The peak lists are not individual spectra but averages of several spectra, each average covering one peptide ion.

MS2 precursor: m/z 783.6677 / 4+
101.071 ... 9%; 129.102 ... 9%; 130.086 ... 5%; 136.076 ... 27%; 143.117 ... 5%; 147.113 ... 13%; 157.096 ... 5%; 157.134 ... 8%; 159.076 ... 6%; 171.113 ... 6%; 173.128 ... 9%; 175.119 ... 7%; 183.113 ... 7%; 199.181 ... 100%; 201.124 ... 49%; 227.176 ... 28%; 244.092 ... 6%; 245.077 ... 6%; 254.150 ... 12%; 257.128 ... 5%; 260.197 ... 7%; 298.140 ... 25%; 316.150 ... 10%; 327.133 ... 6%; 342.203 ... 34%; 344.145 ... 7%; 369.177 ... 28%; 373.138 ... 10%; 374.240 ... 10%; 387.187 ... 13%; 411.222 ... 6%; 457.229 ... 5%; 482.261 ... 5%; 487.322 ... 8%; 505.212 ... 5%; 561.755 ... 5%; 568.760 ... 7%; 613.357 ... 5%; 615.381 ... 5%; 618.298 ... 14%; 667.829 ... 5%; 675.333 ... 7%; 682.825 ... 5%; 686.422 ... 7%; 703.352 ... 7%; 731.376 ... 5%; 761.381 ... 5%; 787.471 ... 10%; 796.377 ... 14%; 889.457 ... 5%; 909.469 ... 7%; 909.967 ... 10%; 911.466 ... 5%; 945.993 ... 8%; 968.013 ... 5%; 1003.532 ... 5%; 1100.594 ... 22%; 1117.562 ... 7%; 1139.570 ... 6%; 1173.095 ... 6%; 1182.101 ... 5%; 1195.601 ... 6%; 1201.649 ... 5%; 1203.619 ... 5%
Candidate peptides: {"IIDLSAIQDEVILVAADLTPSETAQLNLK plus a potassium ion in place of a proton (+37.956 Da), site not determined": "secure"}
From protein: Phosphoenolpyruvate-protein phosphotransferase (ptsI, P08839)
Identified fragments:
199.181: a2
342.203: b3
227.176: b2
298.140: DLS-H2O internal
1100.594: y10
147.113: y1
387.187: DLSA internal
787.471: y7
316.150: DLS internal
374.240: y3
101.071: Q immonium
129.102: y1-H2O
487.322: y4
686.422: y6
260.197: y2
1139.570: y21 2+
1201.649: y11
1003.532: y9
1203.619: y22 2+
615.381: y5
130.086: y1-NH3
613.357: b6

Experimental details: Organism: Escherichia coli. Which fragmentation method? HCD.